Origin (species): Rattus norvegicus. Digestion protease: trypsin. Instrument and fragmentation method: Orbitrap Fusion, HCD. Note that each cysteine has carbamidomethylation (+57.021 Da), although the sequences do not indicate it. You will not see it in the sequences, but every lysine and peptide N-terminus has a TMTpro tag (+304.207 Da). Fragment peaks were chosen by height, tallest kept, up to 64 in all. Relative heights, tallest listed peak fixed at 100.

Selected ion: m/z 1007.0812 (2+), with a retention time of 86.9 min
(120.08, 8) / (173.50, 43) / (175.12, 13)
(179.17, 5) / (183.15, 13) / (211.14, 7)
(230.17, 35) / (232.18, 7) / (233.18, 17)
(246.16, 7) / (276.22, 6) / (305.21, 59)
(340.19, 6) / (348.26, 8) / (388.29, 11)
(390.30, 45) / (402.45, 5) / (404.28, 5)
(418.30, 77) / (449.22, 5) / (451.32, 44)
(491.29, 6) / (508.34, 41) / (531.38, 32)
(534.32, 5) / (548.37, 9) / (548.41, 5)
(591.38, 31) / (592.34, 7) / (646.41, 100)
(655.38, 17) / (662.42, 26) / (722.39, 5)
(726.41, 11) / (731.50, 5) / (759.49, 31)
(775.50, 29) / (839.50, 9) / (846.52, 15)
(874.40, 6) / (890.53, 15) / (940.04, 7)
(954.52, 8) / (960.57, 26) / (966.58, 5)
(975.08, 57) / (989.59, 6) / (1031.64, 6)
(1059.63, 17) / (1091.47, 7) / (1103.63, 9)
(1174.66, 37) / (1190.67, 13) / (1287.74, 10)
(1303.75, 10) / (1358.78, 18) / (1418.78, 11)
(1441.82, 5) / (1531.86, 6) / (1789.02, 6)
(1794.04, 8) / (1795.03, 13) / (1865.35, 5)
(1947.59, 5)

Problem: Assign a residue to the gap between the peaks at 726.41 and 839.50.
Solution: The gap amounts to 113.09; the matching residue is leucine or isoleucine (L/I) at residue mass 113.08.

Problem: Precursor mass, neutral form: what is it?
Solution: 2012.148 Da; that is (m/z − 1.00728) times 2.

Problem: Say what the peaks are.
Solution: 451.32 is y1 +K | 508.34 is y2 +G | 655.38 is y3 +M(+15.99) | 726.41 is y4 +A | 839.50 is y5 +L | 954.52 is y6 +D | 418.30 is b1 +I | 531.38 is b2 +L | 646.41 is b3 +D | 759.49 is b4 +I | 846.52 is b5 +S | 960.57 is b6 +N | 1059.63 is b7 +V | 1174.66 is b8 +D | 1287.74 is b9 +L | 1358.78 is b10 +A | 591.38 is y3-CH4SO | 662.42 is y4-CH4SO | 775.50 is y5-CH4SO | 890.53 is y6-CH4SO | 989.59 is y7-CH4SO | 1103.63 is y8-CH4SO | 1190.67 is y9-CH4SO | 1303.75 is y10-CH4SO | 1418.78 is y11-CH4SO | 1531.86 is y12-CH4SO | 1441.82 is b11-CH4SO | 390.30 is a1 | 731.50 is a4 | 1031.64 is a7 | 975.08 is prec-CH4SO++ | 305.21 is cleaved tag

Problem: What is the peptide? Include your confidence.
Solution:
1. ILDISNVDLAM(+15.99)GK (99%)